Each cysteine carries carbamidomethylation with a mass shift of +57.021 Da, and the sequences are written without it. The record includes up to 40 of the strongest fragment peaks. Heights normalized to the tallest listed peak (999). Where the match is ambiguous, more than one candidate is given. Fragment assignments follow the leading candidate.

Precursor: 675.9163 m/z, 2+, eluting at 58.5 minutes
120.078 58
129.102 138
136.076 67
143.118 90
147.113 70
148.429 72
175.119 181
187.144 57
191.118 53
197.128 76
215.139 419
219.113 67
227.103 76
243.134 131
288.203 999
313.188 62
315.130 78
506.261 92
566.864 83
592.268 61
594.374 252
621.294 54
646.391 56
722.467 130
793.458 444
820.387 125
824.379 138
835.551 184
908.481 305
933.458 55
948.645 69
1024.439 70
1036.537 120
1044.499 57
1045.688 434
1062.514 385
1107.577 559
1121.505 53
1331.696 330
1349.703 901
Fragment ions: 1045.688 = y9+, 594.374 = y5+, 835.551 = y7+, 129.102 = y1-H2O+, 722.467 = y6+, 566.864 = y10++, 147.113 = y1+, 219.113 = b2+, 120.078 = immonium F, 191.118 = a2+
Potential peptides:
1. AFSPILKPRPPK | 99%
Modified residues: none
Elemental formula: C65H107N17O14
Monoisotopic mass: 1349.8183 Da
Intensity explained: 19%
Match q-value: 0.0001
From protein: Cilia-and flagella-associated protein 96 (g.48481, A0A1B6FZX7)
Position in protein: 126-137
Neutral mass: 1349.818 Da
Order not shown by the fragments: A1-F2, P4-I5, P8-P11

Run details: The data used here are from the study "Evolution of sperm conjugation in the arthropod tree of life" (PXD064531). Experimental condition: organism: Cuerna striata; material: spermatostyles (pooled from several males); extract: SDS-PAGE gel slice, in-gel tryptic digest; fraction: gel slice 2. The digesting enzyme was trypsin. Spectrometer: Orbitrap Fusion Lumos.